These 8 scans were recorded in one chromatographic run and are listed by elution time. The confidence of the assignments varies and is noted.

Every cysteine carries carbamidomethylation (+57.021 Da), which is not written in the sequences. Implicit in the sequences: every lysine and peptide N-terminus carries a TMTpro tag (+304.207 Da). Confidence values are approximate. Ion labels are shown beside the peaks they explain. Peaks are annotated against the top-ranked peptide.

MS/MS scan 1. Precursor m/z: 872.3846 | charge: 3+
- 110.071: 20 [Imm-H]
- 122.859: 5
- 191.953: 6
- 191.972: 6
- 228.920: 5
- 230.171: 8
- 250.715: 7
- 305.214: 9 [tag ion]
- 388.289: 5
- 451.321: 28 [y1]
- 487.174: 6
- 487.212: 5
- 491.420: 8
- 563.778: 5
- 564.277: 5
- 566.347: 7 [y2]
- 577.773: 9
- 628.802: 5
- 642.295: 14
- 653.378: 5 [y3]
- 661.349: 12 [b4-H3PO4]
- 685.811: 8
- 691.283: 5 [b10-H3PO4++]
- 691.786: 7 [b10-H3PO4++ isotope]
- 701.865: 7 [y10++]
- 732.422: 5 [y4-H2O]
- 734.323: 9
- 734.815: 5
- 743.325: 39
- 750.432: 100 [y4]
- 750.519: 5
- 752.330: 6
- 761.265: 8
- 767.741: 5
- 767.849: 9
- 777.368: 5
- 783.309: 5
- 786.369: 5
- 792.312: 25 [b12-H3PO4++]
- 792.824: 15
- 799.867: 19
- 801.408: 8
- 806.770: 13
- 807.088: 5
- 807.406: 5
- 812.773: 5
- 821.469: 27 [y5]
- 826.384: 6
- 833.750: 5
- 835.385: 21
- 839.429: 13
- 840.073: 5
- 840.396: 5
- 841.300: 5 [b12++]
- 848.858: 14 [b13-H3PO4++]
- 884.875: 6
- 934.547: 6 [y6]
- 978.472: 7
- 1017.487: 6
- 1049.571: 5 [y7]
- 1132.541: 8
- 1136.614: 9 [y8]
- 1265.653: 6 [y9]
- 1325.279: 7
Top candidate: GSET[+79.9663]GS[+79.9663]ETHESDLAPSDK
Certainty: 35%
Not ruled out: GS[+79.9663]ETGS[+79.9663]ETHESDLAPSDK (prob. 30%); GSET[+79.9663]GSET[+79.9663]HESDLAPSDK (prob. 15%); GS[+79.9663]ETGSET[+79.9663]HESDLAPSDK (prob. 10%)
Same sequence; the site is what is uncertain.

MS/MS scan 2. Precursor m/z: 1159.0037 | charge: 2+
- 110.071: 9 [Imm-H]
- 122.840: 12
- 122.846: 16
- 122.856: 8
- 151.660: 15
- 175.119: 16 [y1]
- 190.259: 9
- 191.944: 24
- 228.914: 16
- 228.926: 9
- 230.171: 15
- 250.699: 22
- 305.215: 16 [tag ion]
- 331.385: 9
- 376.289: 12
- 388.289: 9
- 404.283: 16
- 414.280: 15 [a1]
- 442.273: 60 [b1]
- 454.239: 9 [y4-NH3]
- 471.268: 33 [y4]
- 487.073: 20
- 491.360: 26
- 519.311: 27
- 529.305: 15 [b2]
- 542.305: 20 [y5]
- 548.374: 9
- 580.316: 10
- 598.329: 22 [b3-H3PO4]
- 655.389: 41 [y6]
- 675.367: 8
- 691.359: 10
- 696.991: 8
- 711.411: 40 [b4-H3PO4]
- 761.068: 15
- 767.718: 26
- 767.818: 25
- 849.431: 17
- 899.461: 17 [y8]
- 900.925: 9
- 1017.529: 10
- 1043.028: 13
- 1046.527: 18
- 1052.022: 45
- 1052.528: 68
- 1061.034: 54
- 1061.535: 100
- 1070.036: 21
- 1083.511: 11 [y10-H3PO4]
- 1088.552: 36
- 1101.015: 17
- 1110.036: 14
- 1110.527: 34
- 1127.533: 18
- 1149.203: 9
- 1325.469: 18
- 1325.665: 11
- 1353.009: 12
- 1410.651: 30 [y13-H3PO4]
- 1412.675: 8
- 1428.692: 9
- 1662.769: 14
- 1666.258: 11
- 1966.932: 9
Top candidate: HSS[+79.9663]LPTES[+79.9663]DEDIAPAQR
Certainty: 90%
Not ruled out: HSS[+79.9663]LPT[+79.9663]ESDEDIAPAQR (prob. 5%)
Same sequence; the site is what is uncertain.
Elemental formula: C84[13C]7H148N24[15N]2O40P2

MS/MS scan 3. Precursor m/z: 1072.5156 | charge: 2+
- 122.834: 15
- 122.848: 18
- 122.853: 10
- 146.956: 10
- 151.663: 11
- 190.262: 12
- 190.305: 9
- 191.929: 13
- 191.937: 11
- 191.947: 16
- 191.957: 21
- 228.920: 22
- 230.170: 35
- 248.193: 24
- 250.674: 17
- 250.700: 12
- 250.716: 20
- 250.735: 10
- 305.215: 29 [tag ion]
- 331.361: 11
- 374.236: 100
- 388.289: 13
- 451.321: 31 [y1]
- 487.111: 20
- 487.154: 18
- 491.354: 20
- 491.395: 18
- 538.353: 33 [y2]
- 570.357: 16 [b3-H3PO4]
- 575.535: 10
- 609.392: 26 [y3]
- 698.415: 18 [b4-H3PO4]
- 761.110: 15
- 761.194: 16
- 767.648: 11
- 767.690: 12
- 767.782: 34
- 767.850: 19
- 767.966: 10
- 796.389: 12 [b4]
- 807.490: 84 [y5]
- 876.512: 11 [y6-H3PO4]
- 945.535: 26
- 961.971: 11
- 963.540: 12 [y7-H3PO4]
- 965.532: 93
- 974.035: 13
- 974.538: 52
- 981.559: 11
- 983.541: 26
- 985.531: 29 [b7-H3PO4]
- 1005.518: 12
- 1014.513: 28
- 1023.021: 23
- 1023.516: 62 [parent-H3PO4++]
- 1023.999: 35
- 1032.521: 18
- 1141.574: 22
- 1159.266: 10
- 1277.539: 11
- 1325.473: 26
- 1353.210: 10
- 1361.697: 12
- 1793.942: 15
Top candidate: S[+79.9663]PVQSAESS[+79.9663]PTASK
Certainty: 95%
Elemental formula: C72[13C]14H146N18[15N]4O36P2

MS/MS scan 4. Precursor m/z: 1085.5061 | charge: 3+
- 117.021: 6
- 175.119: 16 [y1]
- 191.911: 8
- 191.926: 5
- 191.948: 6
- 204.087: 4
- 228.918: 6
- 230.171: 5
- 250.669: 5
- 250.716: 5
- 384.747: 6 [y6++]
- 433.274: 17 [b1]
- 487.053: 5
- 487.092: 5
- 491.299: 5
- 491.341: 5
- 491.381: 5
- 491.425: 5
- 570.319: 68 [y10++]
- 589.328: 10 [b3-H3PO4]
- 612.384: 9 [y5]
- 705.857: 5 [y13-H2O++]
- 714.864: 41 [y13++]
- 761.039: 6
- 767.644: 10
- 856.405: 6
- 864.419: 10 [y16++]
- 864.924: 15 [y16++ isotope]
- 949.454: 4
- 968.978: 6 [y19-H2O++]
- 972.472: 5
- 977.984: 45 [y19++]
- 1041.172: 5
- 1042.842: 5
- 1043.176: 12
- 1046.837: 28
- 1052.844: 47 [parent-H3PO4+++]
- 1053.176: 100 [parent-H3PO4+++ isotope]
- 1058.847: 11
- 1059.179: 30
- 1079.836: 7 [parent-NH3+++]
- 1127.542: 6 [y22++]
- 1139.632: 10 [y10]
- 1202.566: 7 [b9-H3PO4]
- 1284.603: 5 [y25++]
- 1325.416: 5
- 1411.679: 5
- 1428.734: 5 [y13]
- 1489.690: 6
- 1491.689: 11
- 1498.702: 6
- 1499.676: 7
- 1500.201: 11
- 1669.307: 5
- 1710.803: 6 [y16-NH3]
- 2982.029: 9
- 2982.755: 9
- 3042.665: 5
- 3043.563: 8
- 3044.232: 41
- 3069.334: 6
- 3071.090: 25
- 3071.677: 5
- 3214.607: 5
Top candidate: QSS[+79.9663]GEQSPDGGLPSDSSDGQGERPLNLR
Certainty: 60%
Not ruled out: QS[+79.9663]SGEQSPDGGLPSDSSDGQGERPLNLR (prob. 25%)
Same sequence; the site is what is uncertain.

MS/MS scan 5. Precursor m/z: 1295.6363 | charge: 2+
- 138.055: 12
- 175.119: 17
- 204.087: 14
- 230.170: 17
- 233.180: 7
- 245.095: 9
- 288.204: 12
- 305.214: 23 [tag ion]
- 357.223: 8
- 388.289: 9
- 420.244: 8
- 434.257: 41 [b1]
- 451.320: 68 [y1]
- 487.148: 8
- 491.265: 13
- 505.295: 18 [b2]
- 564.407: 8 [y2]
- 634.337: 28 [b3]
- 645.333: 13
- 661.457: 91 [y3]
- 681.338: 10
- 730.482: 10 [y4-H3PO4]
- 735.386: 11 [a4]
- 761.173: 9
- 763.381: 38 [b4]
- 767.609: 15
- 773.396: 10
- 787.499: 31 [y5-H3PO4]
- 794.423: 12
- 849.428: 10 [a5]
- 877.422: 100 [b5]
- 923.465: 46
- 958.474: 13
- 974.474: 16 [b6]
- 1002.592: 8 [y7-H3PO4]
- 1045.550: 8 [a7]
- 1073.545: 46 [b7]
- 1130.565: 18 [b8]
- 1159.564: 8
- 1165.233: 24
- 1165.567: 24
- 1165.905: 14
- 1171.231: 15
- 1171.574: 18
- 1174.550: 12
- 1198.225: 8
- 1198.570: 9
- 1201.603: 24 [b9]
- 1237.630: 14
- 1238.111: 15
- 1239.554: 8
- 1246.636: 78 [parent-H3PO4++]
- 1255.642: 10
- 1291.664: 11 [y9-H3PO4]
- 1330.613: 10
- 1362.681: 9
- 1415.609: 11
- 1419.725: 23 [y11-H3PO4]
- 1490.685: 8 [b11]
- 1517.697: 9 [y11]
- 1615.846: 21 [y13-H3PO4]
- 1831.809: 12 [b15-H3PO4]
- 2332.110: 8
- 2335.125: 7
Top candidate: EAEENPVGACESQGS[+79.9663]PLK
Certainty: 90%
Elemental formula: C93[13C]14H175N24[15N]4O41PS

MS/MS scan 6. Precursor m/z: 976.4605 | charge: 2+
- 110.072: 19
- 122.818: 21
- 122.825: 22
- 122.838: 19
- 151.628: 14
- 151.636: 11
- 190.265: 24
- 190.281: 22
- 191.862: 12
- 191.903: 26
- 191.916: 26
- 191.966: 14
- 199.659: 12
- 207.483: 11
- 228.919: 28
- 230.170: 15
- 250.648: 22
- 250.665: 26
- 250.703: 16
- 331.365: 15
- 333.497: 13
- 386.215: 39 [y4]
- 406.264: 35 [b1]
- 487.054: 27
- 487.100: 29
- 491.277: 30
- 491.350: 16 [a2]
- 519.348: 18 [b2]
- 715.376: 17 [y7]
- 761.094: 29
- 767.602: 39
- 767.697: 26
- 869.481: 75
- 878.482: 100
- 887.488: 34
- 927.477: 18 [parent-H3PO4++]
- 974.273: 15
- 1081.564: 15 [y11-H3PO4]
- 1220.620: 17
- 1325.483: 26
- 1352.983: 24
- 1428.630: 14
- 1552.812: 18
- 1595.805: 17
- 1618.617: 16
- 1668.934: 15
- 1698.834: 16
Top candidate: TISS[+79.9663]S[+79.9663]PSIESLPGGR
Certainty: 35%
Not ruled out: TISS[+79.9663]SPS[+79.9663]IESLPGGR (prob. 20%); TIS[+79.9663]SS[+79.9663]PSIESLPGGR (prob. 15%); TIS[+79.9663]SSPS[+79.9663]IESLPGGR (prob. 10%)
Same sequence; the site is what is uncertain.

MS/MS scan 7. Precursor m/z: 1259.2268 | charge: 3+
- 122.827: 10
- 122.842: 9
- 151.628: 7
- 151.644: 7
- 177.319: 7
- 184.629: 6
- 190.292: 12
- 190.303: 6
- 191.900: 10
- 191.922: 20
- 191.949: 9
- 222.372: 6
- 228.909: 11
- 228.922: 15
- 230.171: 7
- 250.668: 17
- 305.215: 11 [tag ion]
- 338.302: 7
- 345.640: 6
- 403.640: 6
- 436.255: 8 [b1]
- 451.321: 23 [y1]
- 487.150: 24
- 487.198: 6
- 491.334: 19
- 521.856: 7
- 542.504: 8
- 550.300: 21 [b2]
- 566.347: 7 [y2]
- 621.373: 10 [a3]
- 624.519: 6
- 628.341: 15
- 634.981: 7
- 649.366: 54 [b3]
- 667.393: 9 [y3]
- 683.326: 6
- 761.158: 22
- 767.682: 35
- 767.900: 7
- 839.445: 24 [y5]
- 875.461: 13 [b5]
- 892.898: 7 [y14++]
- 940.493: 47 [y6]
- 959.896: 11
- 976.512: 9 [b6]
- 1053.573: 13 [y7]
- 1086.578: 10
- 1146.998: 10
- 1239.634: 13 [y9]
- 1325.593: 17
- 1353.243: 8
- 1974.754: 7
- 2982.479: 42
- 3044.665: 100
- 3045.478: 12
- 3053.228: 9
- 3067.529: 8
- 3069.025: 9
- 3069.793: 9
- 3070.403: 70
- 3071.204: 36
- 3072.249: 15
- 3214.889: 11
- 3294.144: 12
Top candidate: MNVPETM[+15.9949]NEVLDMS[+79.9663]DDEGEDAITGDTDK
Certainty: 65%
Not ruled out: MNVPETMNEVLDM[+15.9949]S[+79.9663]DDEGEDAITGDTDK (prob. 20%)
Same sequence; the site is what is uncertain.

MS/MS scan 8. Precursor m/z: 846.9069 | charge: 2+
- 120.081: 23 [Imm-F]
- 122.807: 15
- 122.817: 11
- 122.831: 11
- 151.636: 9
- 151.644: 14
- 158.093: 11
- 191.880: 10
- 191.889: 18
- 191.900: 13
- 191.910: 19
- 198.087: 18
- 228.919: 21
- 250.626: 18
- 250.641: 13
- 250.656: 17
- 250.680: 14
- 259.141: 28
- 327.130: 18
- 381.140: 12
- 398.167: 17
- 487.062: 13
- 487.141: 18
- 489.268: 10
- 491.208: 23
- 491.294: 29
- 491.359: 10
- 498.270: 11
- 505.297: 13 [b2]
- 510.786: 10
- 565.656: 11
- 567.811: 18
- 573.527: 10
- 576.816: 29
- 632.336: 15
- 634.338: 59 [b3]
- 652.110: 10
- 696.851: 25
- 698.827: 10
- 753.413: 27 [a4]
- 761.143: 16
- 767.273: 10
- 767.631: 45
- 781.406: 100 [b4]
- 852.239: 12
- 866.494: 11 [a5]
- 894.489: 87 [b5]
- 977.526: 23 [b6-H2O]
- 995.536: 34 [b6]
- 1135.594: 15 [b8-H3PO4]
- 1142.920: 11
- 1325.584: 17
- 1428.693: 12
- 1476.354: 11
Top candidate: AEEFLTAS[+79.9663]QEAL
Certainty: 99%
Elemental formula: C65[13C]7H115N14[15N]2O28P

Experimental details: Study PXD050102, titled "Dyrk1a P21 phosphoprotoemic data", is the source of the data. The sample material stems from Mus musculus. The sample: material: whole brain; time: postnatal day 21; extract: phosphopeptide immunoaffinity enrichment. Digestion enzyme: trypsin. How were the spectra acquired? On Orbitrap Fusion, using HCD.